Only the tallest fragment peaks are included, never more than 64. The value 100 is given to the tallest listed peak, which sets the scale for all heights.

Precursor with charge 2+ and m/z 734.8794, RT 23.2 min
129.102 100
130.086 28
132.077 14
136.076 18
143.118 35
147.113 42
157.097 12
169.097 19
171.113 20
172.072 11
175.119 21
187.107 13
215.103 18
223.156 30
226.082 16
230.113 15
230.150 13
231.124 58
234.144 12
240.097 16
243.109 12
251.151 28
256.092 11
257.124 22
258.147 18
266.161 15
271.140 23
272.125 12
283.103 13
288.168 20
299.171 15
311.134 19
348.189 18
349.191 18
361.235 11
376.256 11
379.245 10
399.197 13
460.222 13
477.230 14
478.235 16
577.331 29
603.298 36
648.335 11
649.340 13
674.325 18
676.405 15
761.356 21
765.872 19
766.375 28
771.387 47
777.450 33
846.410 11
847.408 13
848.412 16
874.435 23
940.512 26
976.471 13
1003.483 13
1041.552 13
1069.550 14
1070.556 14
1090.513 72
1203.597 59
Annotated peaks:
175.12,y1
674.33,y6
761.36,y7
874.44,y8
1003.48,y9
1090.51,y10
1203.60,y11
266.16,b2
379.25,b3
361.24,b3-18
Call: KHISELSGGEQQR [0.99]
Formula: C60H101N21O22
Calculated mass: 1467.7430 Da
Share of listed intensity explained: 19%
Bonds covered: 7 of 12
Protein match: ABC transporter, ATP-binding protein (TDE_0375, Q73QR8)
Residues: 128-140
Precursor neutral mass: 1467.744 Da
Residues the ladder does not order: K1-H2, G8-Q12

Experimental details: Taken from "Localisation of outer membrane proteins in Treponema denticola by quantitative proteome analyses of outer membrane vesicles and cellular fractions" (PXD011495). Material from Treponema denticola ATCC 35405 was analysed. Experimental condition: strain: ATCC 35405. Protease used: trypsin. Instrument: Q Exactive (fragmentation by HCD).